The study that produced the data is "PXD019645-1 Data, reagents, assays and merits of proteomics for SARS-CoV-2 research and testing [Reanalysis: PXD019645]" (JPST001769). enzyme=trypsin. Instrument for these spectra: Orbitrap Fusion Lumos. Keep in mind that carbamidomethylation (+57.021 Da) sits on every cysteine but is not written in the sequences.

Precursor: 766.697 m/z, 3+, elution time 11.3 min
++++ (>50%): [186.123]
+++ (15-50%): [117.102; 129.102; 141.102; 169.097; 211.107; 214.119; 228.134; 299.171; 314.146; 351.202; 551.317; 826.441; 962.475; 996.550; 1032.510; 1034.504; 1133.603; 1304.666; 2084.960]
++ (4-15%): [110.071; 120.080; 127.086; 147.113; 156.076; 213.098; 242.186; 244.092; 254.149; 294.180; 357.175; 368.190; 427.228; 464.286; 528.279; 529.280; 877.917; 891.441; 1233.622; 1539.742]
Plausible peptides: {"NVSENSQDYQHGIFQSIGFK": 0.99}
Molecular formula: C101H148N28O34
Theoretical neutral mass: 2297.0713 Da
Share of listed intensity explained: 49%
Bonds covered: 11 of 19
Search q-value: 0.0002
Observed mass: 2297.069 Da
Residues the ladder does not order: N1-V2, S3-N5, S6-Q7, D8-Q10, G12-I13, F14-Q15
Peaks accounted for: {"imm. H": 110.07, "imm. F": 120.08, "y1-18": 129.10, "y1": 147.11, "a2": 186.12, "b2": 214.12, "int(EN)": 244.09, "y2": 294.18, "y3": 351.20, "y4": 464.29, "y5": 551.32, "y7": 826.44, "y15^2+": 877.92, "y9": 996.55, "y10": 1133.60, "y13": 1539.74, "y18": 2084.96}